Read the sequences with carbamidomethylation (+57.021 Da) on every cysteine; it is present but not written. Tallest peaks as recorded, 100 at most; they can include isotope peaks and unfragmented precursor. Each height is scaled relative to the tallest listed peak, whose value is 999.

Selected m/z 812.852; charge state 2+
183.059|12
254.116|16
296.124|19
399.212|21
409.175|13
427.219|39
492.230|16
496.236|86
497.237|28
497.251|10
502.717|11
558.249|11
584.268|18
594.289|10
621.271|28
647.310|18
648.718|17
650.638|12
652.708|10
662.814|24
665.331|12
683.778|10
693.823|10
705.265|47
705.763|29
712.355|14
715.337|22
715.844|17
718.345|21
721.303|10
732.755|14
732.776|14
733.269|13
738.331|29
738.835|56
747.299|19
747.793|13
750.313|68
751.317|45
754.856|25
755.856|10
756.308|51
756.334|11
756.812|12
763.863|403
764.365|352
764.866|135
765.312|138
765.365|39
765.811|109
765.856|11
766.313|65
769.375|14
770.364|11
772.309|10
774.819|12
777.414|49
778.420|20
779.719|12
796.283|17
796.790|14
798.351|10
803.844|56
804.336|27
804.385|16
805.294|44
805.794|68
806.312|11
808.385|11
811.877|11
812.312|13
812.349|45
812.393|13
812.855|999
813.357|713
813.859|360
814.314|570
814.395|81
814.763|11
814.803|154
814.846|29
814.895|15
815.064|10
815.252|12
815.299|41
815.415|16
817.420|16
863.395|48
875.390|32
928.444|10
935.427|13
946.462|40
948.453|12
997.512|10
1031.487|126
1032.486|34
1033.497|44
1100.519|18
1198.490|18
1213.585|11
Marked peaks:
492.230 y4
621.271 y5
750.313 y6
863.395 y7
1031.487 y9
1198.490 y10
427.219 b4
875.390 b8
1100.519 y10-H3PO4
1213.585 y11-H3PO4
715.337 y13-H3PO4^2
296.124 b3-H2O
496.236 b5-H3PO4
777.414 b8-H3PO4
763.863 p-H3PO4^2
803.844 p-H2O^2
812.855 p^2
497.237 b5-H3PO4 M+1
715.844 y13-H3PO4^2 M+1
751.317 y6 M+1
764.365 p-H3PO4^2 M+1
764.866 p-H3PO4^2 M+2
765.365 p-H3PO4^2 M+3
778.420 b8-H3PO4 M+1
813.357 p^2 M+1
813.859 p^2 M+2
1032.486 y9 M+1
Top candidate: PSELS[Phospho]PAIEEEESK
Assignment confidence: 99%
Formula: C65H106N15O31P; Calculated monoisotopic mass: 1623.6917 Da; Explained intensity: 61%; From protein: Inositol 1,4,5-triphosphate receptor associated 1 (IRAG1, Q9Y6F6); Taxon: Homo sapiens; Precursor neutral mass: 1623.689 Da

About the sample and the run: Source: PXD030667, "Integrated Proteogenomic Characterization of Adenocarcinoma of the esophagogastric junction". The biological material was derived from Homo sapiens. For digestion, trypsin was used. Tandem mass spectra were obtained on autoflex.